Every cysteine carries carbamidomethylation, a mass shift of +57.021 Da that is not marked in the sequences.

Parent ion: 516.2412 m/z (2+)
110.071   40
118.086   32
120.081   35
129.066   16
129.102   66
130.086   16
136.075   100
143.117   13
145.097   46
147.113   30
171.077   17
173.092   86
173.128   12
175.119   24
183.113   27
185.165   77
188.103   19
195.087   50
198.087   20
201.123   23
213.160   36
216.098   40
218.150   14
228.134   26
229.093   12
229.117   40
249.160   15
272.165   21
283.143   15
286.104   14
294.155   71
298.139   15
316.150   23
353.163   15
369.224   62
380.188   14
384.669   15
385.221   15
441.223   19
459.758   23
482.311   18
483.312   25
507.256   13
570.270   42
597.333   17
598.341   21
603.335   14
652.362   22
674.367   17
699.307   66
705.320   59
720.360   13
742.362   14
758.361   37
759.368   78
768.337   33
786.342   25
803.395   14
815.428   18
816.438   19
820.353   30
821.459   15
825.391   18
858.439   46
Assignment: GHVFEESQV (confidence 99%)
Mods: none
Molecular formula: C45H66N12O16
Theoretical neutral mass: 1030.4720 Da
Error: -4.0 ppm
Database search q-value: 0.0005
Explained peaks:
110.071   40 = imm. H
118.086   32 = y1
120.081   35 = imm. F
129.066   16 = none
129.102   66 = none
130.086   16 = none
136.075   100 = none
143.117   13 = none
145.097   46 = none
147.113   30 = none
171.077   17 = none
173.092   86 = none
173.128   12 = none
175.119   24 = none
183.113   27 = none
185.165   77 = none
188.103   19 = none
195.087   50 = b2
198.087   20 = none
201.123   23 = none
213.160   36 = none
216.098   40 = none
218.150   14 = none
228.134   26 = y2-H2O
229.093   12 = none
229.117   40 = y2-NH3
249.160   15 = none
272.165   21 = none
283.143   15 = none
286.104   14 = none
294.155   71 = b3
298.139   15 = none
316.150   23 = y3-NH3
353.163   15 = none
369.224   62 = none
380.188   14 = none
384.669   15 = b7-H2O^2+
385.221   15 = none
441.223   19 = b4
459.758   23 = none
482.311   18 = none
483.312   25 = none
507.256   13 = none
570.270   42 = b5
597.333   17 = none
598.341   21 = none
603.335   14 = none
652.362   22 = none
674.367   17 = none
699.307   66 = b6
705.320   59 = none
720.360   13 = none
742.362   14 = none
758.361   37 = none
759.368   78 = none
768.337   33 = b7-H2O
786.342   25 = b7
803.395   14 = none
815.428   18 = none
816.438   19 = none
820.353   30 = none
821.459   15 = none
825.391   18 = none
858.439   46 = none

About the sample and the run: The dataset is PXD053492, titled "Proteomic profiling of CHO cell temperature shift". The sample was obtained from Cricetulus griseus. Recorded for this sample: strain: CHO-K1 (monoclonal antibody producing); material: cells; medium: SFM-II; treatment: 37 °C (no shift). Digest: trypsin. How were the spectra acquired? On Orbitrap Eclipse, using HCD.